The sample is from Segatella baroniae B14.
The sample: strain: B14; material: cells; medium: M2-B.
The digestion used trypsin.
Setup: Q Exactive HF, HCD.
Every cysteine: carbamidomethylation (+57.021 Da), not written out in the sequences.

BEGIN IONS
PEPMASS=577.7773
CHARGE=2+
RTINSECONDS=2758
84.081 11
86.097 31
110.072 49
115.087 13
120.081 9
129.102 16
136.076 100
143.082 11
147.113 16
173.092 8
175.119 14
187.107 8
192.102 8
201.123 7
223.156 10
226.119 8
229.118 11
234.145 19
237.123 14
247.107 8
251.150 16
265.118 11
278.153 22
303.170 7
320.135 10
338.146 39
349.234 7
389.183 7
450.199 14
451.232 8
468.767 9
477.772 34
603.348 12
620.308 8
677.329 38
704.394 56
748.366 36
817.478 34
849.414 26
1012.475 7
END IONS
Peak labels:
84.081 → imm. K-NH3
86.097 → imm. L/I
115.087 → a2
129.102 → y1-H2O
136.076 → imm. Y
143.082 → b2
147.113 → y1
173.092 → int(TA)
237.123 → int(YT-CO)
247.107 → int(YT-H2O)
265.118 → int(YT)
278.153 → y2
389.183 → b4-H2O
450.199 → y4
620.308 → y6
677.329 → y7
748.366 → y8
849.414 → y9
1012.475 → y10
Top hit: AAYTAGGIGDMK
ID confidence: almost certain
Also possible: none
PTMs: none
Share of listed intensity explained: 51%
From protein: Tryptophan--tRNA ligase (trpS, D8DZI2)
Neutral mass: 1153.540 Da